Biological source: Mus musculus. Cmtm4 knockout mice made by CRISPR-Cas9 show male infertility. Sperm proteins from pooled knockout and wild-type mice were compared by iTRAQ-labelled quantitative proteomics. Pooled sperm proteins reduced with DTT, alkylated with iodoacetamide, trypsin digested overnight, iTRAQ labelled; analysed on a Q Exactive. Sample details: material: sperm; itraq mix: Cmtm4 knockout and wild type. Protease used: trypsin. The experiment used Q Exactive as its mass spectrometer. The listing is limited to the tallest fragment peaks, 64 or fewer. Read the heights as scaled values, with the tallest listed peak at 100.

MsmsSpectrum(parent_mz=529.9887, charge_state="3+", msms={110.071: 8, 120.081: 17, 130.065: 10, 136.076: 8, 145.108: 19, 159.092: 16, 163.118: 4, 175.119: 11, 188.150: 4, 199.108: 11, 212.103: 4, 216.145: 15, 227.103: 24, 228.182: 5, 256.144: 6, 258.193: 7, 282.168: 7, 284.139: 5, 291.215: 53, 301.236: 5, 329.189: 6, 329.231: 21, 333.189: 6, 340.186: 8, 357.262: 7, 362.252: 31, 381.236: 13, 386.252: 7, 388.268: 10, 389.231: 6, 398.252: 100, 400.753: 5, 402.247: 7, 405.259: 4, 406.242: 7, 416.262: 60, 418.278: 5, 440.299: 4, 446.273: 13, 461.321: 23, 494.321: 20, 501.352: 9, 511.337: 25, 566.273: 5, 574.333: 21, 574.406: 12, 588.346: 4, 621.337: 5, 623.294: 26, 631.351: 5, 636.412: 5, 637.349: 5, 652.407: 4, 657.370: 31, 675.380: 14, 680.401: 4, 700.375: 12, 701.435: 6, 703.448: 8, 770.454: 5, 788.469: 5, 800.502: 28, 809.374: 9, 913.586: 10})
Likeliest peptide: [+144.1021]-STLQTLPEIVAK[+144.1021]
Confidence in the match: 0.99
Mods: an iTRAQ 4-plex tag on the N-terminus and an iTRAQ 4-plex tag on K12
Calculated mass: 1586.9487 Da
Mass error: -2.8 ppm
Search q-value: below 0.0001
Organism: Mus musculus
Annotation: 145.11 whole tag | 291.22 y1 | 333.19 b2 | 340.19 int LPE | 362.25 y2 | 400.75 y6 2+ | 418.28 a3 | 446.27 b3 | 461.32 y3 | 574.33 b4 | 574.41 y4 | 657.37 b5-H2O | 675.38 b5 | 703.45 y5 | 770.45 b6-H2O | 788.47 b6 | 800.50 y6 | 913.59 y7